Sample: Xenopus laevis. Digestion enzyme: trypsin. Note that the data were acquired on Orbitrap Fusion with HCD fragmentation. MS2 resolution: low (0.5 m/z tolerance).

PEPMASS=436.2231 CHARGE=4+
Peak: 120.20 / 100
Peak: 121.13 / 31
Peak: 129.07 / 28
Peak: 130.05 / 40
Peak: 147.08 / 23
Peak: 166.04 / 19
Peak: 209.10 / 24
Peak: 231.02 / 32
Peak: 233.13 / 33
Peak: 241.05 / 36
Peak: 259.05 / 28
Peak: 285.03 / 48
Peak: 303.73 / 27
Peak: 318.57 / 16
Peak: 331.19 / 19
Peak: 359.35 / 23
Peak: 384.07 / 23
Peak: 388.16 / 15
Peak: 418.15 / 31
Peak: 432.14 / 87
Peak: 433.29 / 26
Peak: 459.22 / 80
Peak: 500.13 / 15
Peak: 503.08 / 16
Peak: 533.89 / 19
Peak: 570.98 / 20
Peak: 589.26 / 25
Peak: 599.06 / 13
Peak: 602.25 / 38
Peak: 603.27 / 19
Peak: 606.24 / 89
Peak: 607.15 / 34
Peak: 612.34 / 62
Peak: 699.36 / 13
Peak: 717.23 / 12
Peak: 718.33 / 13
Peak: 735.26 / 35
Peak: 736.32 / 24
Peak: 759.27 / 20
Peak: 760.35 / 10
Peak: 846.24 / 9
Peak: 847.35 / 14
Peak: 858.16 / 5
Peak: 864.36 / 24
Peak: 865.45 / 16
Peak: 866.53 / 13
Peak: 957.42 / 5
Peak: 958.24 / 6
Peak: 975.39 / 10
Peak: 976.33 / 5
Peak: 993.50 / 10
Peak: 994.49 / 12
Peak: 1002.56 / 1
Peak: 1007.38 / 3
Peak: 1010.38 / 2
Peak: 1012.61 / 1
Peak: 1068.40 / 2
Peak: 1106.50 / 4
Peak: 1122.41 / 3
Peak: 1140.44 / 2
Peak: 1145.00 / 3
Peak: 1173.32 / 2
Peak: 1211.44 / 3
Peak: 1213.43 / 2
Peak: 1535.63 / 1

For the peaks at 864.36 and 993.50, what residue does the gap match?
The match is glutamate (E): gap 129.14, residue mass 129.04.

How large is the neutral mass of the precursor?
From (m/z − 1.00728) × 4 we get 1740.863 Da.

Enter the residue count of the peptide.
A total of 14 residues.

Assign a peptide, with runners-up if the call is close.
#1 FFHVAFEEEFGRVK 99%

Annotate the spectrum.
immonium F at 120.20; y5 or y10++ at 606.24; b3 at 432.14; y4 at 459.22; y1-NH3 at 130.05; b5 at 602.25; y6 at 735.26; y1-H2O at 129.07; y5++ at 303.73; b3 isotope at 433.29; y5-NH3 at 589.26; y7 at 864.36; y1 at 147.08; y9++ at 570.98; b5 isotope at 603.27; y7 isotope at 865.45; y7-NH3 at 847.35; y6-NH3 at 718.33; y6-H2O at 717.23; y8 at 993.50; y8-H2O at 975.39; y8-H2O isotope at 976.33; b8 at 1007.38; y10 at 1211.44; y9-H2O at 1122.41; y9 at 1140.44